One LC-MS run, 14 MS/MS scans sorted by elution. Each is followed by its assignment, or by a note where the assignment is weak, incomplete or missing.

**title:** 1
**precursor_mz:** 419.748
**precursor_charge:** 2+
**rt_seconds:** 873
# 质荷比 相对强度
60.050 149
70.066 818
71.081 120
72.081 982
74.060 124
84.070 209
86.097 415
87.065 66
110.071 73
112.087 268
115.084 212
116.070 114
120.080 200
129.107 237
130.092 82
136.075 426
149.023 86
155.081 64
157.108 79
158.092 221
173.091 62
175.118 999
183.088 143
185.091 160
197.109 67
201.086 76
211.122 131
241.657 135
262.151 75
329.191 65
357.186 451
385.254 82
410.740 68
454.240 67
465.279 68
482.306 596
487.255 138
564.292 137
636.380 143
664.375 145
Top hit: [Formyl]-RATPPLR (prob. 45%) / RAT[Formyl]PPLR (prob. 40%)
The site of the modification is ambiguous.
Interpreted peaks for the first candidate: 70.066 (imm P), 74.060 (imm T), 86.097 (imm L/I), 112.087 (imm R-NH3), 155.081 (internal-AT-H2O), 157.108 (a1), 158.092 (y1-NH3), 173.091 (internal-AT), 175.118 (y1), 241.657 (y4(2+)), 329.191 (a3), 357.186 (b3), 385.254 (y3), 410.740 (p-H2O(2+)), 454.240 (b4), 465.279 (y4-NH3), 482.306 (y4), 636.380 (y6-H2O), 664.375 (b6)

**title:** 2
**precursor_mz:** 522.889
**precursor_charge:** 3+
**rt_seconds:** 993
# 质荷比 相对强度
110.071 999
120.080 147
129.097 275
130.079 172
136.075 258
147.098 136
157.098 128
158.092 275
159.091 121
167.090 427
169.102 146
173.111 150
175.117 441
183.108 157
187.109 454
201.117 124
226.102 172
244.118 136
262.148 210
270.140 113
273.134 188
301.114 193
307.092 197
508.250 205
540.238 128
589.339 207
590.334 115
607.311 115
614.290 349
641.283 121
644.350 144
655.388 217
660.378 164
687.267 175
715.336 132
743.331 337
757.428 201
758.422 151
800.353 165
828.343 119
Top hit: [Carbamidomethyl]-HYEAEHEFYER (prob. 15%) / HYE[Carbamidomethyl]AEHEFYER (prob. 5%) / HYEAE[Carbamidomethyl]HEFYER (prob. 5%) / H[Carbamidomethyl]YEAEHEFYER (prob. 5%)
The site of the modification is ambiguous.
Interpreted peaks for the first candidate: 110.071 (imm H), 120.080 (imm F), 136.075 (imm Y), 158.092 (y1-NH3), 167.090 (a1), 175.117 (y1), 614.290 (y4), 687.267 (b5), 743.331 (y5)

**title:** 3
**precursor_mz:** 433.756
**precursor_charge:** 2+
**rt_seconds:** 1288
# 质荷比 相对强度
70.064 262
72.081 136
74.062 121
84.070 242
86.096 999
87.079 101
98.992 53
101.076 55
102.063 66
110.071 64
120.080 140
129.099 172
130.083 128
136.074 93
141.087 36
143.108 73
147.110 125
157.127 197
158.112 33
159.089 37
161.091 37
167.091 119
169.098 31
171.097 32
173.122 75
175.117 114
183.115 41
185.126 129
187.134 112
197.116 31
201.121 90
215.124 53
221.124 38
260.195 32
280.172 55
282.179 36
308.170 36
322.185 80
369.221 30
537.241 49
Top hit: no confident match

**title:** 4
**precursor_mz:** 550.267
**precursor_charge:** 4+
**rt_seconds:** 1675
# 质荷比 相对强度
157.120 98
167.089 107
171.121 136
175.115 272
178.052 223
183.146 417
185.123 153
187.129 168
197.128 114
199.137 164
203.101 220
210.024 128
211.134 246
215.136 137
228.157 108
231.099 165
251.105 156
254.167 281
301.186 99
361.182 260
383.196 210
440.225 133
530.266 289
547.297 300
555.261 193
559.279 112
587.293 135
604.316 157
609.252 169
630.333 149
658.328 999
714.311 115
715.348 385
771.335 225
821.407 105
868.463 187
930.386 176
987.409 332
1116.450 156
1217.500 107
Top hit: RPEFQPLLTESESEH[Carbamidomethyl]GER (prob. 65%) / RPEFQPLLTESESEHGE[Carbamidomethyl]R (prob. 5%)
The site of the modification is ambiguous.
Interpreted peaks for the first candidate: 361.182 (y3), 530.266 (b4), 555.261 (y4), 609.252 (y10(2+)), 630.333 (a5), 658.328 (b5), 771.335 (y6), 868.463 (b7), 987.409 (y8), 1116.450 (y9), 1217.500 (y10)

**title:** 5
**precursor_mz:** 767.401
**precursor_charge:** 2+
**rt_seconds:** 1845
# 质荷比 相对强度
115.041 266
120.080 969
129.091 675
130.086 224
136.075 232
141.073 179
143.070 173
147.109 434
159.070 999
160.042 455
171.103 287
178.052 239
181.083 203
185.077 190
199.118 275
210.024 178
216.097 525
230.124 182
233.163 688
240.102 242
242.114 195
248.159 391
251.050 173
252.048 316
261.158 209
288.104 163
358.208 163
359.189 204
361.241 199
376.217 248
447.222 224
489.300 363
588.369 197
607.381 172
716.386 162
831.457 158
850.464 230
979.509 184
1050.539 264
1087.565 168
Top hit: FLE[Carbamidomethyl]QQNQVLETK (prob. 35%)
Interpreted peaks: 120.080 (imm F), 130.086 (y1-NH3), 233.163 (a2), 248.159 (y2), 261.158 (b2), 359.189 (y3-H2O), 447.222 (b3), 831.457 (y7), 1087.565 (y9)

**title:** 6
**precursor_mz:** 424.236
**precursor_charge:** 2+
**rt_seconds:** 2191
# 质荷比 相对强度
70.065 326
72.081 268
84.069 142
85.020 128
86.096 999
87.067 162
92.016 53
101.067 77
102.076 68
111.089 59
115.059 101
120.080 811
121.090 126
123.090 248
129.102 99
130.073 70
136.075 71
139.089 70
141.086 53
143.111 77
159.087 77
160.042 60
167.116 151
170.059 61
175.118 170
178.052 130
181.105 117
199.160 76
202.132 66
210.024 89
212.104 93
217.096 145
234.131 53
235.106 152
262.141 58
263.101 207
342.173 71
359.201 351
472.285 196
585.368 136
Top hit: unassigned

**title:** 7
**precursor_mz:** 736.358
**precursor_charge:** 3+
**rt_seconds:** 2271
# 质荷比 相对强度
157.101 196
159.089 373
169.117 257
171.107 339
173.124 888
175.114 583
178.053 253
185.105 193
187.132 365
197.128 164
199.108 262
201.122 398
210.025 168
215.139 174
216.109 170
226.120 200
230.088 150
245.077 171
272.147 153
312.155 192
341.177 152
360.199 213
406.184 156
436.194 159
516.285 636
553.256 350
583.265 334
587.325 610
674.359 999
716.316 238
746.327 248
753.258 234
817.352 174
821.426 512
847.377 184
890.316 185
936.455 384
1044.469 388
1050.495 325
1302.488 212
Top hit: LTGFH[Carbamidomethyl]ETSNINDFSAGVANR (prob. 20%) / LTGFHE[Carbamidomethyl]TSNINDFSAGVANR (prob. 15%)
The site of the modification is ambiguous.
Interpreted peaks for the first candidate: 197.128 (b2-H2O), 215.139 (b2), 360.199 (y3), 516.285 (y5), 587.325 (y6), 674.359 (y7), 821.426 (y8), 936.455 (y9), 1044.469 (b9), 1050.495 (y10)

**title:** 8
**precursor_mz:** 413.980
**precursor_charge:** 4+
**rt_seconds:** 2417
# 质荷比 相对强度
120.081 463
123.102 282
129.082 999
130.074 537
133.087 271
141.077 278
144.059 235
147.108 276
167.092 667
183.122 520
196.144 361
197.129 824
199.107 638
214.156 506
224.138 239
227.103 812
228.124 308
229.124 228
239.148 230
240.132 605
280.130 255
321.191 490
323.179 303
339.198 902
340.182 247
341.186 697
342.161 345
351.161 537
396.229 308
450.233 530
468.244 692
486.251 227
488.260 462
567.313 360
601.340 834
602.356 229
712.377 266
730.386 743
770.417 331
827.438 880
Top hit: unassigned

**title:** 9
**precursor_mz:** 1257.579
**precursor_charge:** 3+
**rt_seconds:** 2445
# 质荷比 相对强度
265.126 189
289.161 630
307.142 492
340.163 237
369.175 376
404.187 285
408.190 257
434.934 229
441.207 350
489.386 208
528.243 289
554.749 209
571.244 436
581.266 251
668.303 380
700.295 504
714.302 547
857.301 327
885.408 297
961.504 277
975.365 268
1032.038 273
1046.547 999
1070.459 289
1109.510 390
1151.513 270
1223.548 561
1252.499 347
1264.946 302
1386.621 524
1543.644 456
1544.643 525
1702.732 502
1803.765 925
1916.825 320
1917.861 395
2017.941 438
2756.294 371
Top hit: TPQNSADC[Carbamidomethyl]TYNLSSTLTLTSTQYNSHK[Carbamidomethyl]EYTC[Carbamidomethyl]K (prob. 50%) / TPQNSADC[Carbamidomethyl]TYNLSSTLTLTSTQYNSH[Carbamidomethyl]KEYTC[Carbamidomethyl]K (prob. 15%) / TPQNSADC[Carbamidomethyl]TYNLSSTLTLTSTQYNSHKE[Carbamidomethyl]YTC[Carbamidomethyl]K (prob. 10%)
The site of the modification is ambiguous.
Interpreted peaks for the first candidate: 307.142 (y2), 340.163 (internal-PQN), 408.190 (y3), 441.207 (b4), 528.243 (b5), 571.244 (y4), 581.266 (b6-H2O), 700.295 (y5), 714.302 (b7), 857.301 (b8-NH3), 885.408 (y6), 975.365 (b9), 1109.510 (y8), 1223.548 (y9), 1252.499 (b11), 1386.621 (y10), 1702.732 (y13), 1803.765 (y14), 2017.941 (y16)

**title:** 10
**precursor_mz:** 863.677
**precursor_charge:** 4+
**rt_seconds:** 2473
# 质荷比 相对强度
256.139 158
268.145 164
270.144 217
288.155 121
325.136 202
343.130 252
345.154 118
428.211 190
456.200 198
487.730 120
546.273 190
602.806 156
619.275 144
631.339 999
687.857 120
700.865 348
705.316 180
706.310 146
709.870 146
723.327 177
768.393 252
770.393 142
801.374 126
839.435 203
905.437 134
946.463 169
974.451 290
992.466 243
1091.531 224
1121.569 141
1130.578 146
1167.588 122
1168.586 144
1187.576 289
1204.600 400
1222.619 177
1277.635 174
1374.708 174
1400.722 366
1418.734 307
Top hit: unassigned

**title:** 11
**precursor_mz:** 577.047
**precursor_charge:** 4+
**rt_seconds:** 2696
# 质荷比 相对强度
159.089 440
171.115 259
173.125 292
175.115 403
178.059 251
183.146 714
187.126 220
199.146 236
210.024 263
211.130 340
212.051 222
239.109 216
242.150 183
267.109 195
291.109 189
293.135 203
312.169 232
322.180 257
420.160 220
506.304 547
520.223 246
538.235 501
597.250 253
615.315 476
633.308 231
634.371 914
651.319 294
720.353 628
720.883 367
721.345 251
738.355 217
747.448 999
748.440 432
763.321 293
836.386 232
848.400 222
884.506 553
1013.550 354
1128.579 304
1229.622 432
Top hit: [Carbamidomethyl]-NQHTLSQPLTDEHLQALFR (prob. 50%) / NQH[Carbamidomethyl]TLSQPLTDEHLQALFR (prob. 20%)
The site of the modification is ambiguous.
Interpreted peaks for the first candidate: 242.150 (internal-LQ), 267.109 (internal-EH), 420.160 (b3-NH3), 506.304 (y4), 520.223 (b4-H2O), 538.235 (b4), 615.315 (y10(2+)), 633.308 (b5-H2O), 634.371 (y5), 651.319 (b5), 738.355 (b6), 747.448 (y6), 848.400 (b7-H2O), 884.506 (y7), 1013.550 (y8), 1128.579 (y9), 1229.622 (y10)

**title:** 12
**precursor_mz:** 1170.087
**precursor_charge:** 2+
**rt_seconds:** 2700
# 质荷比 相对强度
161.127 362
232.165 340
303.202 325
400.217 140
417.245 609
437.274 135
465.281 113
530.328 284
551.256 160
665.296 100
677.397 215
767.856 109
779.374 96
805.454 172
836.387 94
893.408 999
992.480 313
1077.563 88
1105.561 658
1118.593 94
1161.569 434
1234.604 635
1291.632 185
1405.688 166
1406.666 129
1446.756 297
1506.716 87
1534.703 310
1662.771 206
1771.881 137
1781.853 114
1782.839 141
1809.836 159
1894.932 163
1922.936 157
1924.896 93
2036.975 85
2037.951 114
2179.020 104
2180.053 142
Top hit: unassigned

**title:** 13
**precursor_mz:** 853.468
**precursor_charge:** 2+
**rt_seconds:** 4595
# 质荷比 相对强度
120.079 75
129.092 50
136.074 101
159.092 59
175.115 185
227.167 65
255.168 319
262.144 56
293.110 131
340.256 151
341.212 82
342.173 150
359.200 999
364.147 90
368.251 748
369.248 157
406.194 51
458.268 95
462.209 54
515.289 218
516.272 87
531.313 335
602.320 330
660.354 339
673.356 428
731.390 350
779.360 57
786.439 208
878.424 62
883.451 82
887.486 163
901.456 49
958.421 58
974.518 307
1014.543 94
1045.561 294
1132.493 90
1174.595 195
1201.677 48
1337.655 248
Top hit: [Formyl]-LLIYSTSNLASGVPSR (prob. 90%)
Mods: formylation on the N-terminus
Calculated mass: 1704.9046 Da
Interpreted peaks: 136.074 (imm Y), 175.115 (y1), 255.168 (b2), 340.256 (a3), 342.173 (y3-NH3), 359.200 (y3), 368.251 (b3), 458.268 (y4), 515.289 (y5), 531.313 (b4), 602.320 (y6), 673.356 (y7), 786.439 (y8), 883.451 (y9-NH3), 1174.595 (b11-NH3)

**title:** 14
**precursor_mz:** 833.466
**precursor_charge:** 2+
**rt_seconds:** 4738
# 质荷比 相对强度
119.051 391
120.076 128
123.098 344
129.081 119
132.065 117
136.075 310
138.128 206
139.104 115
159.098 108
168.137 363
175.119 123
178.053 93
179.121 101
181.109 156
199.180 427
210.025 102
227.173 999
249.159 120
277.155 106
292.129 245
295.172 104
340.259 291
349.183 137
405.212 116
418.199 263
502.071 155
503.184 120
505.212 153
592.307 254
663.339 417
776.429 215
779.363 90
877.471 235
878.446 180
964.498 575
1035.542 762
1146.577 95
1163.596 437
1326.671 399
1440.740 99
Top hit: LLIYQASTLASGVSSR (prob. 75%)
Interpreted peaks: 136.075 (imm Y), 175.119 (y1), 199.180 (a2), 227.173 (b2), 249.159 (internal-IY-CO), 277.155 (internal-IY), 292.129 (internal-YQ), 340.259 (b3), 349.183 (y3), 405.212 (internal-IYQ), 592.307 (y6), 663.339 (y7), 776.429 (y8), 877.471 (y9), 964.498 (y10), 1035.542 (y11), 1146.577 (y12-NH3), 1163.596 (y12), 1326.671 (y13)

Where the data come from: This one is from Mus musculus. Proteins were digested with trypsin. For these measurements the instrument was Q Exactive.